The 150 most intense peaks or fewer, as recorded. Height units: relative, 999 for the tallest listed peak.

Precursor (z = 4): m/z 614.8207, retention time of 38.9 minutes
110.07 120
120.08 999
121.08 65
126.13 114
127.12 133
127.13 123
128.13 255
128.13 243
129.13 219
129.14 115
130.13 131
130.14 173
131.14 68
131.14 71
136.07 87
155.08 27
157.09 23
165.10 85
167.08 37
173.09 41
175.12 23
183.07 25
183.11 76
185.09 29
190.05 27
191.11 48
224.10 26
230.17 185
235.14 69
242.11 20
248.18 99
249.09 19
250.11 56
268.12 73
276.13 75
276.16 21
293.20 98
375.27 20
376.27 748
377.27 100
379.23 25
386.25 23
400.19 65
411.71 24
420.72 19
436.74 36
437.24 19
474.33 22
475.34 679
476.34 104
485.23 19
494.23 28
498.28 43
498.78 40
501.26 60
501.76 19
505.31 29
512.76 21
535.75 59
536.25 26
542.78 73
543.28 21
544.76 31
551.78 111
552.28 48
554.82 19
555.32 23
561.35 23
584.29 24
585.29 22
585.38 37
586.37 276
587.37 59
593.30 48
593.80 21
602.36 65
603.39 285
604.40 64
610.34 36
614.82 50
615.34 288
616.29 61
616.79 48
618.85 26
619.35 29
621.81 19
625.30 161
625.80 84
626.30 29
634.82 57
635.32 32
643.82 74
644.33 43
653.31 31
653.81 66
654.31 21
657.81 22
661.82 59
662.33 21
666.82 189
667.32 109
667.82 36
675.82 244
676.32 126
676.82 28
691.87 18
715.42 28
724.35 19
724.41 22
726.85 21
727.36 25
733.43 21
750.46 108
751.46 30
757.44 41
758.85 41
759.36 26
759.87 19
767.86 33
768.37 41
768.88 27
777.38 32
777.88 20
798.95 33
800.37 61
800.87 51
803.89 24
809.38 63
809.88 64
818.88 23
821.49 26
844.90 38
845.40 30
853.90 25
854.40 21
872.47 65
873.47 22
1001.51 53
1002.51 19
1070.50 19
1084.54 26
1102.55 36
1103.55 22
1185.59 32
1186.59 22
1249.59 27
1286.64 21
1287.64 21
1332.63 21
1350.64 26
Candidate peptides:
1. YVHK[+229.1629]DETM[+15.9949]TPSTAFQVK[+229.1629]	0.99
Mods: a TMT 6/10/11-plex tag on K4, oxidation on M8 and a TMT 6/10/11-plex tag on K17
Formula: C104[13C]8H176N24[15N]2O33S
Explained intensity: 76%
Bonds covered: 14 of 16
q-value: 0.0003
From protein: Contactin-1 (Cntn1, P12960)
Protein's organism: Mus musculus
Residues whose order the peaks leave open: Y1-H3
Identified fragments:
- 120.08: immonium F
- 376.27: y1
- 475.34: y2
- 603.39: y3
- 586.37: y3-NH3
- 128.13: tag reporter
- 675.82: b9++
- 128.13: tag reporter
- 129.13: tag reporter
- 666.82: b9-H2O++
- 230.17: tag ion
- 130.14: tag reporter
- 625.30: b8++
- 127.12: tag reporter
- 130.13: tag reporter
- 676.32: b9++ isotope
- 127.13: tag reporter
- 110.07: immonium H
- 129.14: tag reporter
- 126.13: tag reporter
- 551.78: b7++
- 667.32: b9-H2O++ isotope
- 750.46: y4
- 476.34: y2 isotope
- 377.27: y1 isotope
- 136.07: immonium Y
- 625.80: b8++ isotope
- 276.13: FQ internal
- 542.78: b7-H2O++
- 131.14: tag reporter
- 235.14: a2
- 131.14: tag reporter
- 872.47: b5
- 121.08: immonium F isotope
- 400.19: b3
- 604.40: y3 isotope
- 809.88: b12-H2O++ isotope
- 809.38: b12-H2O++
- 501.26: b6++
- 587.37: y3-NH3 isotope
- 1001.51: b6
- 614.82: parent++++
- 552.28: b7++ isotope
- 757.44: b4
- 173.09: TA internal
- 758.85: b11-H2O++
- 844.90: b13-H2O++
- 585.38: y3-H2O
- 167.08: PS-H2O internal
- 1102.55: b7
- 436.74: b5++
- 667.82: b9-H2O++ 2nd isotope
- 610.34: HK[+229.1629]D internal
- 767.86: b11++
- 1185.59: b8-CH4SO
- 751.46: y4 isotope
- 845.40: b13-H2O++ isotope
- 185.09: PS internal
- 626.30: b8++ 2nd isotope
- 676.82: b9++ 2nd isotope
- 1249.59: b8
- 155.08: TA-H2O internal
- 1350.64: b9
- 821.49: y5
- 759.36: b11-H2O++ isotope
- 1084.54: b7-H2O
- 853.90: b13++
- 379.23: b4++
- 157.09: PS-CO internal
- 873.47: b5 isotope
- 1186.59: b8-CH4SO isotope
- 1103.55: b7 isotope
- 1286.64: b9-CH4SO
- 543.28: b7-H2O++ isotope
- 1332.63: b9-H2O
- 854.40: b13++ isotope
- 733.43: y4-NH3
- 1287.64: b9-CH4SO isotope
- 759.87: b11-H2O++ 2nd isotope
- 724.35: b10++
- 437.24: b5++ isotope
- 1002.51: b6 isotope
- 249.09: TM[+15.9949] internal
- 501.76: b6++ isotope

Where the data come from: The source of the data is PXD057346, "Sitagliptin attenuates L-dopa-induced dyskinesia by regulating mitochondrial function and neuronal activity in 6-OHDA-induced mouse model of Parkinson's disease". Source species: Mus musculus. Experimental condition: run type: fraction series; material: striatum; mixed conditions: vehicle + L-dopa and sitagliptin + L-dopa; fraction: fraction 01. The digesting enzyme was trypsin. The measurements used Orbitrap Exploris 240 as the mass spectrometer and HCD for fragmentation.